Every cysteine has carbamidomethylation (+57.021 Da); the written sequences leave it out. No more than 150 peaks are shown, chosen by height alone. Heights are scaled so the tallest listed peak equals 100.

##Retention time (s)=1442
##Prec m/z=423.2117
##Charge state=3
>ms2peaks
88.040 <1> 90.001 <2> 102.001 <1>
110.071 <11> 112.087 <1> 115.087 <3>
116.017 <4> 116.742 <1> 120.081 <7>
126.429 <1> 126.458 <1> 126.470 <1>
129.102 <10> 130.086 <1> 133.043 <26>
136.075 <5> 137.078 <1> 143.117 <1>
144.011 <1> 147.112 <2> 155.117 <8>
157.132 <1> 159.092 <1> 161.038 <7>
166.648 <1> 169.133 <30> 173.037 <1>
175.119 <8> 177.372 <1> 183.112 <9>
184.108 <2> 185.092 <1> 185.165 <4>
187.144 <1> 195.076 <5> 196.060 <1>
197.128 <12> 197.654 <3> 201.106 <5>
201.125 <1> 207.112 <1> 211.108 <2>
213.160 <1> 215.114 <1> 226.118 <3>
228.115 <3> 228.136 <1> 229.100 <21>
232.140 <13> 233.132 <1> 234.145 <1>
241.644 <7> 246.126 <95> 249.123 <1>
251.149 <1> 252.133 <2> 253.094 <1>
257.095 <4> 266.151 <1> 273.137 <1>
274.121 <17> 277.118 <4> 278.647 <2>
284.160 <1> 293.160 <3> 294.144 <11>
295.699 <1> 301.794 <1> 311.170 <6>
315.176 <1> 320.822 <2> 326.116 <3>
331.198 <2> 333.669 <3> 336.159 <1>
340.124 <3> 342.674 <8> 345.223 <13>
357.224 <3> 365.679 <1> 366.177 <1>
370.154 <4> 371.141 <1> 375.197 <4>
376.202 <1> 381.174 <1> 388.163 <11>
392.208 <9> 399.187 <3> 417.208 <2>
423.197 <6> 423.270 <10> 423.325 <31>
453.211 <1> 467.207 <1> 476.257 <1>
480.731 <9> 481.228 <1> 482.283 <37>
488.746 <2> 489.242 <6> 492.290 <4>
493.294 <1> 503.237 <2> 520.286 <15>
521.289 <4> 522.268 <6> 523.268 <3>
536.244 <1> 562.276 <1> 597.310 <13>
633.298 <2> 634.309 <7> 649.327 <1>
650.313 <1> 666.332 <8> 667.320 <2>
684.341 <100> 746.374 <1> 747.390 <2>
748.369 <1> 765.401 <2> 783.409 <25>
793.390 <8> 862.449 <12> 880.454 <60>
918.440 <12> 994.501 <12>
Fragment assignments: immonium D (88.040), immonium H (110.071), immonium R-NH3 (112.087), a1 (133.043), internal PV-CO (169.133), y1 (175.119), internal PV (197.128), y2-NH3 (215.114), internal LN (228.136), y2 (232.140), y4-NH3²⁺ (233.132), y4²⁺ (241.644), a2 (246.126), internal HI (251.149), internal DH (253.094), internal PVS-H2O (266.151), b2 (274.121), internal PVS (284.160), internal NPV (311.170), y6-H2O²⁺ (333.669), internal SDH (340.124), y6²⁺ (342.674), y3 (345.223), internal DHI (366.177), b3-H2O (370.154), b3-NH3 (371.141), b3 (388.163), y7²⁺ (392.208), internal PVSD (399.187), prec-H2O³⁺ (417.208), internal DHIG (423.197), internal SDHI (453.211), b4-H2O (467.207), y4 (482.283), y9-H2O²⁺ (488.746), y9-NH3²⁺ (489.242), internal PVSDH (536.244), y5 (597.310), prec²⁺ (634.309), internal PVSDHI (649.327), y6-H2O (666.332), y6-NH3 (667.320), y6 (684.341), y7-H2O (765.401), y7 (783.409), y8-H2O (862.449), y8 (880.454), y9 (994.501)
Proposed sequence: CLNPVSDHIGR
ID confidence: very strong
Next best: none
Modifications: only the fixed ones; Theoretical neutral mass: 1266.6139 Da; Mass error: -0.5 ppm; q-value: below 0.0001; Organism: Sordaria macrospora; Peptide ends: one end was not made by the enzyme

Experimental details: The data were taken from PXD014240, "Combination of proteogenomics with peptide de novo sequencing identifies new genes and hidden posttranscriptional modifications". Taxon: Sordaria macrospora. Conditions of this sample: strain: R19027 (wild type); genotype: wild type; genome: PRJNA391581; material: mycelium; time: 7 days; medium: BMM liquid medium; method: trypsin digestion, pH 8. The sample was digested using trypsin.